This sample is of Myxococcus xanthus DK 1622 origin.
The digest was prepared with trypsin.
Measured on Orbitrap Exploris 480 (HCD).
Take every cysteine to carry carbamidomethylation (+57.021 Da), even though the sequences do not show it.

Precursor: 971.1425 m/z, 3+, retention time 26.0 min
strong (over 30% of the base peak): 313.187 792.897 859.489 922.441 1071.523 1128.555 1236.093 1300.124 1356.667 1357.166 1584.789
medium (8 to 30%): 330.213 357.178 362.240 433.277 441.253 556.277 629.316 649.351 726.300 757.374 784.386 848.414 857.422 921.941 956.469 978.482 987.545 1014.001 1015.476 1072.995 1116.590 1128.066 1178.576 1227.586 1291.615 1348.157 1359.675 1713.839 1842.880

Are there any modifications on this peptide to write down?
No, there is none to report.

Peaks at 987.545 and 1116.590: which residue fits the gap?
The residue mass of glutamate (E) is 129.043, which matches the gap of 129.045.

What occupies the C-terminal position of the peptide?
Lysine, K.

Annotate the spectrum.
792.897	y15++
1357.166	y25++ 13C
1584.789	y15+
859.489	y8+
313.187	b3+
1236.093	y23++
1356.667	y25++
1071.523	y20++
1300.124	y24++
922.441	y17++ 13C
1291.615	y24-NH3++
1178.576	y22++
1014.001	y19++
921.941	y17++
1128.066	y21++
978.482	y18++
357.178	internal LQD
649.351	y6+
1842.880	y17+
1713.839	y16+
857.422	y16++
433.277	y4+
1359.675	y12+
1116.590	y10+
987.545	y9+
1227.586	y23-NH3++
556.277	b5+
956.469	b9+
1348.157	y25-NH3++
784.386	y15-NH3++
848.414	y16-H2O++
362.240	y3+

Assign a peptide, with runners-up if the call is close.
AQLQDTLDAIEEPGANEEQPLSEASKK
P(correct): 99%

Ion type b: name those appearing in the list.
b3, b5 and b9.